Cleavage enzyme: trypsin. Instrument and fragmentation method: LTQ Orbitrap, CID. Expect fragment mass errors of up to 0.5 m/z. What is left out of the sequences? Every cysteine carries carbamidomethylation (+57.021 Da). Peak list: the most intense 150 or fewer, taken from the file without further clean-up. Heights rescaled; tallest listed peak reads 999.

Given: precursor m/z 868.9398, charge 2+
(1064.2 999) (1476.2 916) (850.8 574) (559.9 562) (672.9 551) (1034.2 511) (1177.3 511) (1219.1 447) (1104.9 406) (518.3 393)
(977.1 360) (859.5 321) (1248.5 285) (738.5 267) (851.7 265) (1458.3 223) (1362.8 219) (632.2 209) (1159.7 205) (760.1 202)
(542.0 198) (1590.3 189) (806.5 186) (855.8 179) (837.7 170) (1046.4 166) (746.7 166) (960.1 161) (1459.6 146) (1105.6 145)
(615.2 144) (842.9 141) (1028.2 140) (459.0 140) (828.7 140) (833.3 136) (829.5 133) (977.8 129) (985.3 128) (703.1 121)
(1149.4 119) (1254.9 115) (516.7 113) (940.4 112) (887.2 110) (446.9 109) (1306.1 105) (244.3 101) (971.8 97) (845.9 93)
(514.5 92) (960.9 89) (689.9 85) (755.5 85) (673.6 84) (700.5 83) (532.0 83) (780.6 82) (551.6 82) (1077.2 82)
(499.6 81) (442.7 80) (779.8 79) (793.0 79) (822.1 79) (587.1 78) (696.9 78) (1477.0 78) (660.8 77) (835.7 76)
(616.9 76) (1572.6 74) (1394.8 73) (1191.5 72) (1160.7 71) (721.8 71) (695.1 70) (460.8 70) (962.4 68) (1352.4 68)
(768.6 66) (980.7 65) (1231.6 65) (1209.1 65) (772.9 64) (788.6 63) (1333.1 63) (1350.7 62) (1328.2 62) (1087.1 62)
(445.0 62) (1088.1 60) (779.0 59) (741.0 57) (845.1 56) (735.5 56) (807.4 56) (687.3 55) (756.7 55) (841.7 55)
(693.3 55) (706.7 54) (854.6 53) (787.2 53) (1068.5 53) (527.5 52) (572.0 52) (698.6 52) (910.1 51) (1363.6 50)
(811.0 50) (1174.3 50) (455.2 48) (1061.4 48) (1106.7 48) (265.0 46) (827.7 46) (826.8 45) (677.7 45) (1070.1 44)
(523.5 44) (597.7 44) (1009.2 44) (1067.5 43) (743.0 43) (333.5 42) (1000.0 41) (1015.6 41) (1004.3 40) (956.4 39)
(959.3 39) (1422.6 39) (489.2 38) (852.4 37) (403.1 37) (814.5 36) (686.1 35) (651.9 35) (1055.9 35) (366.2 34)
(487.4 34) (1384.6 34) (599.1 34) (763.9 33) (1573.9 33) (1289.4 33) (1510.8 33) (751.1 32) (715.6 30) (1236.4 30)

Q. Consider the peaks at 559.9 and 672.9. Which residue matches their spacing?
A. Gap of 113.0 observed, consistent with residue mass 113.1 for leucine or isoleucine (L/I).

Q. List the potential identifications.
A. IIDFALSNCANSGINK (confidence 99%)

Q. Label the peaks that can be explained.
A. {"518.3": "y5", "532.0": "a5", "542.0": "b5-H2O", "559.9": "b5", "632.2": "y6", "672.9": "b6", "686.1": "y7-NH3", "703.1": "y7", "755.5": "y14^2", "760.1": "b7", "845.1": "y8-H2O", "859.5": "precursor-H2O^2", "960.1": "y9-NH3", "960.9": "y9-NH3 iso1", "977.1": "y9", "1034.2": "b9", "1064.2": "y10", "1177.3": "y11", "1219.1": "b11", "1248.5": "y12", "1289.4": "b12-NH3", "1306.1": "b12", "1458.3": "b14-H2O", "1572.6": "b15-H2O"}

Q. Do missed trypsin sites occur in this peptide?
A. No missed sites.

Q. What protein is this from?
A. Nucleotidyltransferase-like protein (C8U37_105118, A0A2T5IN68), residues 38 to 53.

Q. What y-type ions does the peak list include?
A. y5, y6, y7, y9, y10, y11, y12 and y14.

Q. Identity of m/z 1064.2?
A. m/z 1064.2 represents y10, namely the last 10 residues (SNCANSGINK), charge 1+.